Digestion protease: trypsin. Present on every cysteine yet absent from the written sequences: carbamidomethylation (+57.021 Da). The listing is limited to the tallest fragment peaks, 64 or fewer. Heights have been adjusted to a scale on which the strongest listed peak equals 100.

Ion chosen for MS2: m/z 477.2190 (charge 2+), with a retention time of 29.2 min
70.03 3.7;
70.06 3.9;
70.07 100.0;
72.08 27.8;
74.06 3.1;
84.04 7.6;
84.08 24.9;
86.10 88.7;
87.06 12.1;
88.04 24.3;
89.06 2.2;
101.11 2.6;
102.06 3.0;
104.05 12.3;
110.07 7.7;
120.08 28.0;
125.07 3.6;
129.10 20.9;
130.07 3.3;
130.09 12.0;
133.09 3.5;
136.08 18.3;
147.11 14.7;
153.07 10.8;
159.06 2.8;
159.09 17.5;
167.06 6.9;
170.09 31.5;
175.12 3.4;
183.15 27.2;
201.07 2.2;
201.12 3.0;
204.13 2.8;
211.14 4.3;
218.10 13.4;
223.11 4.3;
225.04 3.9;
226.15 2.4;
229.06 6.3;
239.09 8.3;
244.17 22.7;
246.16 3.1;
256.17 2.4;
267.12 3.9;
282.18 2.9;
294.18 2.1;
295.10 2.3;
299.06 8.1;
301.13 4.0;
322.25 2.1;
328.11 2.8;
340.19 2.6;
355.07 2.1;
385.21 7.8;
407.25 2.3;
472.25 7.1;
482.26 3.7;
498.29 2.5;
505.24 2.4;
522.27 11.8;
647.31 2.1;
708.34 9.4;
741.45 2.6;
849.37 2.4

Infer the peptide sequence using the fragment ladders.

The precursor at m/z 477.2190 with charge 2+ has a neutral mass of 952.423 Da.

y series, reading in from the C-terminus, initial value water plus a proton (19.018):
y1 147.11: +128.09 = K
y2 294.18: +147.07 = F
y4 522.27: +228.09 = possibly M + P, or N + N (order not shown)
y5 708.34: +186.07 = W
Gap from the last y ion to MH+: 245.09 = possibly M + N (order not shown)

Putting the steps together: [245.09 Da]W[228.09 Da]FK. This is not a full sequence.

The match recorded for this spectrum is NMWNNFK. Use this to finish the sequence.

245.09: NM, 245.083 by calculation
228.09: NN, 228.086 by calculation
The peptide's calculated mass is 952.423 Da.

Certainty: probable
Fragment assignments: 120.08: F immonium, 84.08: K-NH3 immonium, 129.10: y1-H2O+, 159.09: W immonium, 147.11: y1+, 218.10: a2+, 104.05: M immonium, 87.06: a1+, 130.09: y1-NH3+, 522.27: y4+, 708.34: y5+, 229.06: b2-NH3+, 101.11: K immonium, 505.24: y4-NH3+, 294.18: y2+